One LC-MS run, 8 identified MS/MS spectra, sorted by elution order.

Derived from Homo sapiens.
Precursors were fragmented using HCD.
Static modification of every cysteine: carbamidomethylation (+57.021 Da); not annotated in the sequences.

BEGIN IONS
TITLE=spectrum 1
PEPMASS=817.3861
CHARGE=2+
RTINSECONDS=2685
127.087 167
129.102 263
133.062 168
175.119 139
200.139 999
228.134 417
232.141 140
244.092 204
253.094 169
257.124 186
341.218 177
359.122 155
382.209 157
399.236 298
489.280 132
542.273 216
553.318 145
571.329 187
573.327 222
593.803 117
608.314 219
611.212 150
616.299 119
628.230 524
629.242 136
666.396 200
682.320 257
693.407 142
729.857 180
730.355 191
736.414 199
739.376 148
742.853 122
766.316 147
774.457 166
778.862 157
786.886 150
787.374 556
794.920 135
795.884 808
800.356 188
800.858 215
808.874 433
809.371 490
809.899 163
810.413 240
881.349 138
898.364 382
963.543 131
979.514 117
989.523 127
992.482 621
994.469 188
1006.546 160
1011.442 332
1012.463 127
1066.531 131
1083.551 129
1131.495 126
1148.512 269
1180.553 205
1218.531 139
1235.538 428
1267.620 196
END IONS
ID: [+43.0058]-NIKSHLGNVHDQDN
How sure: near certain
Chemical formula: C66H104N24O25; Observed mass: 1632.758 Da; Order not fixed by the main ion series: N1-I2, G7-V9, H10-D13
Annotated peaks:
133.062: y(1)
359.122: y(3)-NH3
382.209: b(3)-NH3
399.236: b(3)
611.212: y(5)-NH3
628.230: y(5)
682.320: y(12) 2+
729.857: y(13)-H2O 2+
730.355: y(13)-NH3 2+
736.414: b(6)
742.853: b(13)-NH3 2+
808.874: parent-NH3 2+
809.371: parent-NH3 2+ isotope
881.349: y(8)-NH3
898.364: y(8)
989.523: b(9)-NH3
1006.546: b(9)
1011.442: y(9)
1131.495: y(10)-NH3
1148.512: y(10)
1218.531: y(11)-NH3
1235.538: y(11)

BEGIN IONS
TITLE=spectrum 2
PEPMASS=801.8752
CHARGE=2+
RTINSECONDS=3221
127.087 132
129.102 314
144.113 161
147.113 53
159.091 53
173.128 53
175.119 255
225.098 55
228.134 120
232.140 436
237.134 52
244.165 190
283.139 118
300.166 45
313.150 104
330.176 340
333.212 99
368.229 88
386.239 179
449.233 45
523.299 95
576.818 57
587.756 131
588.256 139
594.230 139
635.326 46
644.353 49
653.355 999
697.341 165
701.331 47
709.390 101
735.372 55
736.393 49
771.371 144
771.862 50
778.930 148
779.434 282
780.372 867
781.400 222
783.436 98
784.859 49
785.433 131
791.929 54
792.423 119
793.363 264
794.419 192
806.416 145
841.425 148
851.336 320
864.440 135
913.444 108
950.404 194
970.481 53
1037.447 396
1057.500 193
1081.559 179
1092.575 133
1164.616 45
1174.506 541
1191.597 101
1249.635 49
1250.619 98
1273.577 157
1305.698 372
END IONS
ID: [+43.0058]-SAKVHSVAWSCDGR
How sure: near certain
Chemical formula: C66H103N23O22S; Observed mass: 1601.736 Da; Order not fixed by the main ion series: S1-A2, A8-W9, S10-D12
Annotated peaks:
159.091: imm W
175.119: y(1)
232.140: y(2)
313.150: b(3)-NH3
330.176: b(3)
587.756: y(10) 2+
588.256: y(10) 2+ isotope
594.230: y(5)
635.326: b(6)-H2O
701.331: y(12) 2+
735.372: b(7)-NH3
793.363: parent-NH3 2+
806.416: b(8)-NH3
851.336: y(7)
950.404: y(8)
1037.447: y(9)
1174.506: y(10)
1273.577: y(11)

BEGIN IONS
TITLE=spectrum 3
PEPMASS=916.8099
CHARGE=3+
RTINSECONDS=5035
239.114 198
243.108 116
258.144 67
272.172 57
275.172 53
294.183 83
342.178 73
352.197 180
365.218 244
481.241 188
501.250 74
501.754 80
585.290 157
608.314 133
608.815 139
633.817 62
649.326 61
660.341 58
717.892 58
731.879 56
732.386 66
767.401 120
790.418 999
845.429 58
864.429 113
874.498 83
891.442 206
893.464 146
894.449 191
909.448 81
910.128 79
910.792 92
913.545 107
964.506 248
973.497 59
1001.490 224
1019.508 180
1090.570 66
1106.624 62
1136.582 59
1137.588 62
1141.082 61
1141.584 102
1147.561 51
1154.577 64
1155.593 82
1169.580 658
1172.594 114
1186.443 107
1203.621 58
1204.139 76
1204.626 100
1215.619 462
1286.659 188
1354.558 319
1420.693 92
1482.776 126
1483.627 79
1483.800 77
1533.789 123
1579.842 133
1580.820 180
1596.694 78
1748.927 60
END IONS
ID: GGQVVQSHAHPAPPVAPVQGQQQFQR
How sure: very likely
Chemical formula: C120H186N40O35; Observed mass: 2747.408 Da; Order not fixed by the main ion series: G1-Q3, S7-A9, P11-A12, P14-V15, P17-V18, G20-R26
Annotated peaks:
243.108: b(3)
294.183: internal PPV
342.178: b(4)
365.218: internal APPV
501.250: b(10) 2+
501.754: b(10) 2+ isotope
585.290: b(12) 2+
608.314: y(10) 2+
608.815: y(10) 2+ isotope
633.817: b(13) 2+
731.879: b(15) 2+
732.386: b(15) 2+ isotope
767.401: b(16) 2+
790.418: y(14) 2+
864.429: b(9)
891.442: y(7)
910.792: parent-H2O 3+
973.497: a(10)
1001.490: b(10)
1019.508: y(8)
1090.570: y(20) 2+
1141.082: b(23)-H2O 2+
1141.584: b(23)-NH3 2+
1154.577: y(21) 2+
1169.580: b(12)
1215.619: y(10)
1286.659: y(11)
1482.776: y(13)
1533.789: b(16)
1579.842: y(14)

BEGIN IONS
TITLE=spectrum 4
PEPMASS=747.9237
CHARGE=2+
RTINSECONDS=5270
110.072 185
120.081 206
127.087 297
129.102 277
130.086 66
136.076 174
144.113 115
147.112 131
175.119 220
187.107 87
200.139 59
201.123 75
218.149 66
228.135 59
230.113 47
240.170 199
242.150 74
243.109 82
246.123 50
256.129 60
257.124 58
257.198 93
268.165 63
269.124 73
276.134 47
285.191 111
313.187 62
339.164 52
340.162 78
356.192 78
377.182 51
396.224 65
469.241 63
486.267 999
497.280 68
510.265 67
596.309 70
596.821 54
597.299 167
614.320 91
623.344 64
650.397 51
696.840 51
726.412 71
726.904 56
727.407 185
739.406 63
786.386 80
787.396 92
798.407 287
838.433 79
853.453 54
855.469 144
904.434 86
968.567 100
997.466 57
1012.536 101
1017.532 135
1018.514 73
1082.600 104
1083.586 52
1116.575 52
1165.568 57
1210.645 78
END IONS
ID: [+43.0058]-KLQNLQLQPGNAK
How sure: near certain
Chemical formula: C64H111N21O20; Observed mass: 1493.833 Da; Order not fixed by the main ion series: K1-L2, N4-L5, P9-N11
Annotated peaks:
129.102: y(1)-H2O
130.086: y(1)-NH3
144.113: a(1)
147.112: y(1)
200.139: y(2)-H2O
201.123: y(2)-NH3
218.149: y(2)
228.135: internal NL
242.150: internal LQ
243.109: internal QN
257.198: a(2)
268.165: b(2)-NH3
269.124: internal PGN
285.191: b(2)
340.162: internal PGNA
356.192: internal LQN
396.224: b(3)-NH3
469.241: y(5)-NH3
486.267: y(5)
510.265: b(4)-NH3
597.299: y(6)-NH3
614.320: y(6)
623.344: b(5)-NH3
727.407: y(7)
739.406: parent-NH3 2+
838.433: y(8)-NH3
855.469: y(8)
1082.600: y(10)
1210.645: y(11)

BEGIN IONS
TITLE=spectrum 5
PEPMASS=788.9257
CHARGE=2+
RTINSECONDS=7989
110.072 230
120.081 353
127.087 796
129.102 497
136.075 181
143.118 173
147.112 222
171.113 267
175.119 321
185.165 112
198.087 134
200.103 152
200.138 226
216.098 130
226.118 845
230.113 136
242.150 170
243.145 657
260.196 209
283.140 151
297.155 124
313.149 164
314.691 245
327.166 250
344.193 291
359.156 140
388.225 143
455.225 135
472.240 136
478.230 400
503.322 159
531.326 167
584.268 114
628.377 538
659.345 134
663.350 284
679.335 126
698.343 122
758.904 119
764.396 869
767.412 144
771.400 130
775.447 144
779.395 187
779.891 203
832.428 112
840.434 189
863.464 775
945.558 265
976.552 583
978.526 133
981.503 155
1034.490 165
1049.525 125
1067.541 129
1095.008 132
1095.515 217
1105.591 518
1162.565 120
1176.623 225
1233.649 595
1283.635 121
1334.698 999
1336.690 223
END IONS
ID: [+43.0058]-AKTGAELVTCGSVLK
How sure: near certain
Chemical formula: C66H117N19O23S; Observed mass: 1575.837 Da; Order not fixed by the main ion series: A1-K2, G11-V13
Annotated peaks:
129.102: y(1)-H2O
147.112: y(1)
226.118: b(2)-NH3
230.113: internal TGA
243.145: b(2)
260.196: y(2)
327.166: b(3)-NH3
344.193: b(3)
359.156: internal TGAE
455.225: b(5)-NH3
503.322: y(5)
584.268: b(6)-NH3
659.345: y(13)-NH3 2+
663.350: y(6)
764.396: y(7)
863.464: y(8)
976.552: y(9)
1105.591: y(10)
1176.623: y(11)
1233.649: y(12)
1334.698: y(13)

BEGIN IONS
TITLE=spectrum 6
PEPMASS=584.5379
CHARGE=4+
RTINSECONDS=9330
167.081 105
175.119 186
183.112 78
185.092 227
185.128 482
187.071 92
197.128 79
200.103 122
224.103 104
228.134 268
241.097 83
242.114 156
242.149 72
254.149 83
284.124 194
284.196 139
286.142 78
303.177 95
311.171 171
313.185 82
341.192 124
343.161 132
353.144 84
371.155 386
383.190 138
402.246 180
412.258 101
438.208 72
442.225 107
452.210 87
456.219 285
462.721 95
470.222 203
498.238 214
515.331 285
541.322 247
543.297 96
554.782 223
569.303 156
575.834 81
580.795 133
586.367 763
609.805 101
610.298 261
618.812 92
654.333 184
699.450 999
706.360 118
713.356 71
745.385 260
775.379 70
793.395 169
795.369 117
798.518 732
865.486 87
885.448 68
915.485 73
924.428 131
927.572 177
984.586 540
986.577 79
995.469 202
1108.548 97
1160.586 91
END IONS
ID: ALVQMADGNQAQLAMSHLN[+0.9840]GHK
How sure: near certain
Chemical formula: C97H159N31O32S2; Observed mass: 2334.122 Da; Order not fixed by the main ion series: A1-L2, A6-G8, N9-Q10, G20-K22
Annotated peaks:
185.128: b(2)
284.196: b(3)
313.185: internal AQL
341.192: y(3)
412.258: b(4)
438.208: y(4)-H2O
456.219: y(4)
462.721: y(8) 2+
498.238: y(9) 2+
543.297: b(5)
554.782: y(10) 2+
569.303: y(5)
609.805: y(11)-H2O 2+
610.298: y(11)-NH3 2+
618.812: y(11) 2+
654.333: y(12) 2+
706.360: y(6)
775.379: y(14) 2+
793.395: y(7)
795.369: y(15)-NH3 2+
924.428: y(8)
995.469: y(9)
1108.548: y(10)

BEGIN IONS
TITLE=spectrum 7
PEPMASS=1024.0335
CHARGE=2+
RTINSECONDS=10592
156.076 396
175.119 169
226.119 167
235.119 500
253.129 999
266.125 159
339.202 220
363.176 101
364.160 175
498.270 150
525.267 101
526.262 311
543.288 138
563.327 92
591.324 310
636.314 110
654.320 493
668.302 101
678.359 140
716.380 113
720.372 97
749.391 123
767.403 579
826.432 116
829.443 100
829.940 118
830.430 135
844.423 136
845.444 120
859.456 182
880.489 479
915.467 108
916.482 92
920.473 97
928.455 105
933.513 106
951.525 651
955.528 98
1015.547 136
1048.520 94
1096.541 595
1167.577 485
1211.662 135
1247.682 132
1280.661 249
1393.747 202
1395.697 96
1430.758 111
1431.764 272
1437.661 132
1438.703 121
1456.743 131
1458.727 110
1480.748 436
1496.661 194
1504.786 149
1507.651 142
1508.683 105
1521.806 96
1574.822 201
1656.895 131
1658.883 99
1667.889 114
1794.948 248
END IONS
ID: TSSIHQLIAPASYSPIQPH
How sure: near certain
Chemical formula: C92H143N25O28; Observed mass: 2046.052 Da; Order not fixed by the main ion series: T1-I4, P10-A11, S12-Y13, P15-Q17
Annotated peaks:
156.076: y(1)
226.119: internal QP
235.119: y(2)-H2O
253.129: y(2)
266.125: internal HQ
339.202: internal PIQ
363.176: y(3)-H2O
364.160: y(3)-NH3
498.270: a(5)
526.262: b(5)
591.324: y(5)
636.314: b(6)-H2O
654.320: b(6)
678.359: y(6)
749.391: b(7)-H2O
767.403: b(7)
829.940: y(15) 2+
880.489: b(8)
928.455: y(8)
933.513: b(9)-H2O
951.525: b(9)
1096.541: y(10)
1167.577: y(11)
1280.661: y(12)
1393.747: y(13)
1456.743: b(14)
1504.786: y(14)-NH3
1521.806: y(14)
1794.948: b(17)

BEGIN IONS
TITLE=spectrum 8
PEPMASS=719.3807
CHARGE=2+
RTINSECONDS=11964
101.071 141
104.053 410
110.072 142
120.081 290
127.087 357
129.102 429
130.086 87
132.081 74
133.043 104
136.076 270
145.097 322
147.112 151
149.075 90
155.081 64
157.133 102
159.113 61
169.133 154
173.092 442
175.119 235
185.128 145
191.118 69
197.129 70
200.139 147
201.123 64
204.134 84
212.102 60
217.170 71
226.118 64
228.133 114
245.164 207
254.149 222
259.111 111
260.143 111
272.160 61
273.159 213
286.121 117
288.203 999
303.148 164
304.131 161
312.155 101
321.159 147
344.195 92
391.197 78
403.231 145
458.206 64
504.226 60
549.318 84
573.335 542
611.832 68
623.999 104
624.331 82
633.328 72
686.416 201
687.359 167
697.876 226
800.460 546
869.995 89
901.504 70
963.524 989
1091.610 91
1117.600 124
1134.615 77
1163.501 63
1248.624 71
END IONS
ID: TAMK[+43.0058]YNLGLDLR
How sure: very likely
Chemical formula: C62H104N18O19S; Observed mass: 1436.747 Da; Order not fixed by the main ion series: T1-A2, G8-L9
Annotated peaks:
104.053: imm M
136.076: imm Y
145.097: a(2)
155.081: b(2)-H2O
173.092: b(2)
175.119: y(1)
200.139: internal NL-CO
228.133: internal NL
286.121: b(3)-H2O
288.203: y(2)
303.148: internal MK[+43.0058]
304.131: b(3)
391.197: internal YNL
403.231: y(3)
458.206: b(4)-NH3
573.335: y(5)
624.331: y(10)-H2O 2+
686.416: y(6)
800.460: y(7)
963.524: y(8)
1117.600: y(9)-NH3
1134.615: y(9)